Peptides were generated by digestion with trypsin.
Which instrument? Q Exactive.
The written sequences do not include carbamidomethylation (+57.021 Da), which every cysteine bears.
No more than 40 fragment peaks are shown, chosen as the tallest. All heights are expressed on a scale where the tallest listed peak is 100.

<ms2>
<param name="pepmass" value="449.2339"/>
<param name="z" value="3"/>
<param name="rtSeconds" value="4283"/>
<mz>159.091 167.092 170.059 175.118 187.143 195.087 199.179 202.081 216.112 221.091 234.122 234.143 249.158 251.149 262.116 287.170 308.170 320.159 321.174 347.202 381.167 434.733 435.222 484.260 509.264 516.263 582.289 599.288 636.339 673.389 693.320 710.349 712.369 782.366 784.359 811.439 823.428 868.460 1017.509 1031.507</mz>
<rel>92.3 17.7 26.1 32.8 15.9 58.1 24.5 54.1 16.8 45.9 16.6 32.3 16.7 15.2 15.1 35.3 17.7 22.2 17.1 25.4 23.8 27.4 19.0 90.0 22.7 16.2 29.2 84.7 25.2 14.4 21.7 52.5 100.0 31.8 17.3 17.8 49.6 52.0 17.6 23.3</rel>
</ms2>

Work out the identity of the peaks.
175.12: y(1)+; 347.20: y(3)+; 484.26: y(4)+; 599.29: y(5)+; 712.37: y(6)+; 811.44: y(7)+; 868.46: y(8)+; 434.73: y(8)++; 516.26: y(9)++; 202.08: b(3)+; 234.12: y(4)-NH3++; 221.09: internal YG; 320.16: internal YGV

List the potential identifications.
SGGIYGVIDHTAR (prob. 0.99)

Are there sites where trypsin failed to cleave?
Missed cleavages: none.

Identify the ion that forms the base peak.
m/z 712.369 is assigned as y(6)+, that is, the last 6 residues (IDHTAR), charge 1+.